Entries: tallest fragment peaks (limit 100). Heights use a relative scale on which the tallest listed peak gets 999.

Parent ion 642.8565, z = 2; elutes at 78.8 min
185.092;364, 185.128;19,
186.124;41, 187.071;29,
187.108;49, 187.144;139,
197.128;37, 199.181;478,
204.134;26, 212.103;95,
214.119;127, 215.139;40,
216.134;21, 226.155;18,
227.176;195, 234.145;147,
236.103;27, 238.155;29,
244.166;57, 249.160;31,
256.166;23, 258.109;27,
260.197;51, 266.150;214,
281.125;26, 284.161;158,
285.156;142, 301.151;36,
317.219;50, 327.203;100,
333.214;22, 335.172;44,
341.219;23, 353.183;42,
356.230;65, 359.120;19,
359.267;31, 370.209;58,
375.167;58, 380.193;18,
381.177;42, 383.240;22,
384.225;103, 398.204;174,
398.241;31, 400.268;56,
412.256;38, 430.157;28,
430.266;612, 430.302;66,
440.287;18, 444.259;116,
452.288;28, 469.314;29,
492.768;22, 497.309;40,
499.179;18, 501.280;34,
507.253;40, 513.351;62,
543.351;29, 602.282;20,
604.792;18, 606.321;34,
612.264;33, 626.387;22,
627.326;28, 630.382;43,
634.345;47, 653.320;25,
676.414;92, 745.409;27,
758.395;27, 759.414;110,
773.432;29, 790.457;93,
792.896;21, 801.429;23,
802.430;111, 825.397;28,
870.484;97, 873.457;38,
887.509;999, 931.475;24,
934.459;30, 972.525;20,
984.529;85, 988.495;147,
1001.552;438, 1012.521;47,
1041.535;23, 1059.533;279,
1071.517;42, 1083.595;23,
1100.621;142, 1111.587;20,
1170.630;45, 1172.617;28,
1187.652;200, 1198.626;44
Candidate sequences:
1) PSVNPNYIRPK (confidence 0.99)
Molecular formula: C58H93N17O16
Mass error: -0.1 ppm
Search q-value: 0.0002
Species: Chlorobaculum tepidum
Cleavage: one end was not made by the enzyme
Residues whose order the peaks leave open: P10-K11
Peak identities: 185.092 is b(2) | 186.124 is int VN-CO | 187.108 is int SV | 212.103 is int NP | 214.119 is int VN | 226.155 is y(2)-H2O | 244.166 is y(2) | 256.166 is a(3) | 266.150 is b(3)-H2O | 284.161 is b(3) | 301.151 is int SVN | 370.209 is a(4) | 375.167 is int PNY | 380.193 is b(4)-H2O | 381.177 is b(4)-NH3 | 383.240 is y(3)-NH3 | 398.204 is b(4) | 400.268 is y(3) | 444.259 is y(7)++ | 492.768 is y(8)-NH3++ | 501.280 is y(8)++ | 513.351 is y(4) | 634.345 is prec-NH3++ | 676.414 is y(5) | 773.432 is y(6)-NH3 | 790.457 is y(6) | 870.484 is y(7)-NH3 | 887.509 is y(7) | 984.529 is y(8)-NH3 | 1001.552 is y(8) | 1083.595 is y(9)-NH3 | 1100.621 is y(9) | 1170.630 is y(10)-NH3 | 1187.652 is y(10)

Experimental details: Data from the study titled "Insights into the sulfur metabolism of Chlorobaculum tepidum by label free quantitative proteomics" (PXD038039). The sample derives from Chlorobaculum tepidum TLS. Sample details: material: whole cell lysate; time: 40 hours post incubation. The proteins were cleaved with trypsin. Fragmentation = HCD.